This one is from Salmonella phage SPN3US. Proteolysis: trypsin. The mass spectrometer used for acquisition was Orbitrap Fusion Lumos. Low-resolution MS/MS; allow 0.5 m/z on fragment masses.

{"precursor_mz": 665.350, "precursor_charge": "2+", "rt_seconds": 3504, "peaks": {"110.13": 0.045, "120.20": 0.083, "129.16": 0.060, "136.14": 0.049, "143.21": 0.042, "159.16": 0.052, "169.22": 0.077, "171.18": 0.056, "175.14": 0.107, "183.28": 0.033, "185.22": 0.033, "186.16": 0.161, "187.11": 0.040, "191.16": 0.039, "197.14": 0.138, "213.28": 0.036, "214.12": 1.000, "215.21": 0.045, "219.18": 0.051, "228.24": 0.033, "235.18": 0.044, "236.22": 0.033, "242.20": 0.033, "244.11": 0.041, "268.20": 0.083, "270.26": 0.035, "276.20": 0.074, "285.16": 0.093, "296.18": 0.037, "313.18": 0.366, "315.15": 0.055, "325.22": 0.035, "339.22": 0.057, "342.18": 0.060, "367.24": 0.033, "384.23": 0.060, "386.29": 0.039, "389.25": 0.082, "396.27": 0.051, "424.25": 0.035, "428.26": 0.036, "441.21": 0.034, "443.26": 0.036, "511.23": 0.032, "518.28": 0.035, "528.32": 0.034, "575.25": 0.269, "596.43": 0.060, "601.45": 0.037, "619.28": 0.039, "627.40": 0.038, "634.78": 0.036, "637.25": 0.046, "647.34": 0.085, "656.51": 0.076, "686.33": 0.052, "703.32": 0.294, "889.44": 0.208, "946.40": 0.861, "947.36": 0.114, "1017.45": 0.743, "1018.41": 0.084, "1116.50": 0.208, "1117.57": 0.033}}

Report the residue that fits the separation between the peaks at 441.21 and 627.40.
The gap is 186.19, which matches tryptophan (W), residue mass 186.08.

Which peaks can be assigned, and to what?
y1+: 175.14
y2+: 276.20
y3+: 389.25
y4+: 518.28
y5+: 575.25
y6+: 703.32
y7+: 889.44
y8+: 946.40
y9+: 1017.45
y10+: 1116.50
b2+: 214.12
b3+: 313.18
b4+: 384.23
b5+: 441.21
b6+: 627.40
y6-NH3+: 686.33
b2-NH3+: 197.14
b3-NH3+: 296.18
b4-NH3+: 367.24
b5-NH3+: 424.25
a2+: 186.16
a3+: 285.16
immonium W: 159.16
y8+ iso1: 947.36
y9+ iso1: 1018.41
y10+ iso1: 1117.57

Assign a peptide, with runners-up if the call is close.
VNVAGWQGEITR (99%)

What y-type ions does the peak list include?
y1, y2, y3, y4, y5, y6, y7, y8, y9 and y10.

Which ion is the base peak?
m/z 214.12 represents b2+, namely the first 2 residues (VN), charge 1+.

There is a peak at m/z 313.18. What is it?
m/z: 313.18 | Ion: b3+ | Description: the first 3 residues (VNV), charge 1+